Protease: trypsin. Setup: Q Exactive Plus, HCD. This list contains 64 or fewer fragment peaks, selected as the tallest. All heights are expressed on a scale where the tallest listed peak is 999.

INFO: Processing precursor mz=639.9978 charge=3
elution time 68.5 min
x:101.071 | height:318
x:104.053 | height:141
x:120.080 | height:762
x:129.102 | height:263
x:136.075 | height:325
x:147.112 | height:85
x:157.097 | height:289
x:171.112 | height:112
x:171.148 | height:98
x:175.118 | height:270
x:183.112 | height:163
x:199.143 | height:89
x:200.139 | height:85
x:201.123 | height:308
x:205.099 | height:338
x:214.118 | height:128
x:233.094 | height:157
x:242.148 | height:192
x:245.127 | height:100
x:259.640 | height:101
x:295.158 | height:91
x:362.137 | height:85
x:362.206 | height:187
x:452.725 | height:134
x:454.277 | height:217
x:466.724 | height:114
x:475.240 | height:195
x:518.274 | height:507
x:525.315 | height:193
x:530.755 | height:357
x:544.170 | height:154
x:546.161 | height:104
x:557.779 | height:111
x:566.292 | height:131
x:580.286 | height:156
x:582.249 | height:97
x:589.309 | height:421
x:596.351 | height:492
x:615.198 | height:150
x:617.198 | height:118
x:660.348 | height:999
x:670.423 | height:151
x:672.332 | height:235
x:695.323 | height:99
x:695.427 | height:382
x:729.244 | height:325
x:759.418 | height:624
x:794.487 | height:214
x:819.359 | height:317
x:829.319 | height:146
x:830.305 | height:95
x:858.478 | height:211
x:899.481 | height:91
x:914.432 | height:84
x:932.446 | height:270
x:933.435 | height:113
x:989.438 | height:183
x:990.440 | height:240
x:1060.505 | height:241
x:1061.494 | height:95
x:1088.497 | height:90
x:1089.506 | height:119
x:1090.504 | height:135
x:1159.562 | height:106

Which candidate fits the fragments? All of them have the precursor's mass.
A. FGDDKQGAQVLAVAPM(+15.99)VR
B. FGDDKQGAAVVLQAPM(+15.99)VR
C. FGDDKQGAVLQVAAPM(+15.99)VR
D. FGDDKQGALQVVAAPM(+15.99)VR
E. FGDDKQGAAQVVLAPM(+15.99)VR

D (FGDDKQGALQVVAAPM(+15.99)VR). How many b and y ions does each candidate match? 10 for A, 7 for B, 11 for C, 16 for D and 7 for E.

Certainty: 0.99
Explained peaks:
Q immonium	101.071
M immonium	104.053
F immonium	120.080
VA internal	171.112
VV-CO internal	171.148
y1	175.118
VV internal	199.143
b2	205.099
LQ internal	242.148
y4++	259.640
y5++	295.158
y4-CH4SO	454.277
b9++	466.724
y4	518.274
y5-CH4SO	525.315
b10++	530.755
b11++	580.286
y5	589.309
y6-CH4SO	596.351
y6	660.348
y7	759.418
y8-CH4SO	794.487
b8	819.359
y8	858.478
b9-H2O	914.432
b9	932.446
b10	1060.505
b11	1159.562